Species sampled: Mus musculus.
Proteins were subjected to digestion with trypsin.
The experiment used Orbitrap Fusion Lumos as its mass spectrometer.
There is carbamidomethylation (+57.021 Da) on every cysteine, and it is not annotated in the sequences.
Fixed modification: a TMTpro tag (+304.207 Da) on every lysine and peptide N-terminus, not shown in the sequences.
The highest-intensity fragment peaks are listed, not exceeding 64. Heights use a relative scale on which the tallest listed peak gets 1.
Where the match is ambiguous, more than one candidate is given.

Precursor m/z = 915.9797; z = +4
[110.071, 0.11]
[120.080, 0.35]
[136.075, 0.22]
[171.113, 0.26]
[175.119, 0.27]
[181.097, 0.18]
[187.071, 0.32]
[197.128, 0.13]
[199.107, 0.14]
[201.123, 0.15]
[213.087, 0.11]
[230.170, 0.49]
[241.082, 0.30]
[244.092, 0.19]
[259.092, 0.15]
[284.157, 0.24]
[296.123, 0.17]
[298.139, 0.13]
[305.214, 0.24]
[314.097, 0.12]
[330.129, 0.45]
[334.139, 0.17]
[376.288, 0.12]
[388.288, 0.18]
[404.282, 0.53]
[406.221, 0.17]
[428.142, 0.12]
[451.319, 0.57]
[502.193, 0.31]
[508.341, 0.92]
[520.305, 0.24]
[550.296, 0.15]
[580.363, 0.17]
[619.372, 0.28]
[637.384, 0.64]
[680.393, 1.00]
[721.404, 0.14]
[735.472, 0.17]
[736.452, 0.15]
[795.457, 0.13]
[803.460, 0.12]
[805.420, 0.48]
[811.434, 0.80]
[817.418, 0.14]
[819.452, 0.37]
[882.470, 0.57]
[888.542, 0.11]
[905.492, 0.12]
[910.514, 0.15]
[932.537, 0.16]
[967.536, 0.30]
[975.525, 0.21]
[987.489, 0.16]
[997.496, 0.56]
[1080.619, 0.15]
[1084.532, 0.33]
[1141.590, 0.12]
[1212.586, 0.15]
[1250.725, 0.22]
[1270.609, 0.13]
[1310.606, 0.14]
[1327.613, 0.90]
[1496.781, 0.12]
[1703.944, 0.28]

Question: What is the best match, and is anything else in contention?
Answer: VFEMADSQDPTMIGVAVDTVGILGSSVEGK
Confidence: confident, 99%

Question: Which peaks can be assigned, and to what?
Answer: {"120.080": "Imm-F", "171.113": "IG internal", "181.097": "PT-H2O internal", "187.071": "AD internal", "199.107": "PT internal", "201.123": "TV internal", "213.087": "DP internal", "244.092": "QD internal", "305.214": "intact tag", "376.288": "a1", "404.282": "b1", "451.319": "y1", "508.341": "y2", "619.372": "y3-H2O", "637.384": "y3", "680.393": "b3", "736.452": "y4", "811.434": "b4", "882.470": "b5", "910.514": "y6", "967.536": "y7", "997.496": "b6", "1080.619": "y8", "1084.532": "b7", "1212.586": "b8", "1250.725": "y10", "1327.613": "b9"}

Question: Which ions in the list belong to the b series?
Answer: b1, b3, b4, b5, b6, b7, b8 and b9.

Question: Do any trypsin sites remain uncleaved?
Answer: Missed sites: 0.

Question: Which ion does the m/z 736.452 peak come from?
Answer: The ion observed at m/z 736.452 is y4. It represents the last 4 residues (VEGK), charge 1+.